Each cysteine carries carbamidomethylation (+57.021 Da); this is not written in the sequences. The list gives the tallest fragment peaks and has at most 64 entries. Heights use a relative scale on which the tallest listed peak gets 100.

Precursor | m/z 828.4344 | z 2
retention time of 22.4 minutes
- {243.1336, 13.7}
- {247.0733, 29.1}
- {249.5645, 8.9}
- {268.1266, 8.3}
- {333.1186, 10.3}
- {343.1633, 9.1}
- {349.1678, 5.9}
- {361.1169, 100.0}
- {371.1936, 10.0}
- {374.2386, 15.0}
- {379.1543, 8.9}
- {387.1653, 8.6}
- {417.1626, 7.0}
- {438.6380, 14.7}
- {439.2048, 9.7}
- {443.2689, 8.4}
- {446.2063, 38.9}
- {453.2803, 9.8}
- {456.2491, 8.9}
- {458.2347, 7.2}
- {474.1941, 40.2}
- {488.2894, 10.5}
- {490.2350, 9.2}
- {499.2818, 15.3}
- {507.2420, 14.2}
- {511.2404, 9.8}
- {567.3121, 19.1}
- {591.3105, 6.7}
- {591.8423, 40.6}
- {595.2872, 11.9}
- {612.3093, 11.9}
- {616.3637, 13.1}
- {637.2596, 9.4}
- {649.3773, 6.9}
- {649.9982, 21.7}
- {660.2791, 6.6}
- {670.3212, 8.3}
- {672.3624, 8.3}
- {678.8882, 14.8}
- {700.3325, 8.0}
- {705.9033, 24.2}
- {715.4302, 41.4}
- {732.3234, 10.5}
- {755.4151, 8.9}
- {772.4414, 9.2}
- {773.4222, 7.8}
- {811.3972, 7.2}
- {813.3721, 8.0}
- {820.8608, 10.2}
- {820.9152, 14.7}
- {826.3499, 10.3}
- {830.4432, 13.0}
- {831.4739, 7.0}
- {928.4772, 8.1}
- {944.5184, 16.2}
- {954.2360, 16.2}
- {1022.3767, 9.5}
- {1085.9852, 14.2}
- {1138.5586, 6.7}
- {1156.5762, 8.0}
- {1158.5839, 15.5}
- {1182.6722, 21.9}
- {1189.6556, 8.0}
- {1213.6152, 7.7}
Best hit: DMNIPQELVLENIK
Confidence: probable
Modified residues: none; Formula: C72H122N18O24S; Theoretical neutral mass: 1654.8600 Da; Backbone bonds with an ion: 6 of 13; Source protein: GTP-binding protein GTR1 (GTR1, Q00582); Position in protein: 290-303; Protein's organism: Saccharomyces cerevisiae
Assigned peaks:
ion	m/z
b2	247.0733
a3	333.1186
b3	361.1169
int(QEL)	371.1936
y3	374.2386
a4	446.2063
b4	474.1941
int(PQELV)	567.3121
y10^2	591.8423
y5	616.3637
y6	715.4302
y10	1182.6722

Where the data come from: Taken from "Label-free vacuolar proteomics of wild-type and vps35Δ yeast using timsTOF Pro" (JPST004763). Sample organism: Saccharomyces cerevisiae. The sample: strain: BY4741; material: isolated vacuoles; genotype: vps35 deletion; time: stationary phase. Protease: trypsin. Analysis was carried out on timsTOF Pro.